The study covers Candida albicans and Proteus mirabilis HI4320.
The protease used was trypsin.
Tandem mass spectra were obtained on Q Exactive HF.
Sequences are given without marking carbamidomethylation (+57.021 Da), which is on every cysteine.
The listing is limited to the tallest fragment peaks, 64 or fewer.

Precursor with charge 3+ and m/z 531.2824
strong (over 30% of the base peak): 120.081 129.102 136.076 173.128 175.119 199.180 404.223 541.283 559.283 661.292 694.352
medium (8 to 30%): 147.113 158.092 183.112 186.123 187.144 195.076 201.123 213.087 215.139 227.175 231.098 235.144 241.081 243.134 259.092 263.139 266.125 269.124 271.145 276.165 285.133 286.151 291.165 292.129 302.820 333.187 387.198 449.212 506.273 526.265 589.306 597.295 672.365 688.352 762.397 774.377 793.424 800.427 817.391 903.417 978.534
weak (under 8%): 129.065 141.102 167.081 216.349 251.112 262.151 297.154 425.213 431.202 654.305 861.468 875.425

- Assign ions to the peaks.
  * 694.352 = y6
* 136.076 = immonium Y
* 199.180 = a2
* 175.119 = y1
* 793.424 = y7
* 158.092 = y1-NH3
* 978.534 = y9
* 597.295 = y5
* 526.265 = y4
* 227.175 = b2
* 262.151 = y2
* 425.213 = y3

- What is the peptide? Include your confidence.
  ILEEEGKVPATYSR
Certainty: 99%
Likely also present: ERYPDIEFHQTR [z=3] - y2 276.165, b2 286.151, y3 404.223, b3 449.212, y4 541.283, b5 661.292, y5 688.352, b6 774.377, y6 817.391, b7 903.417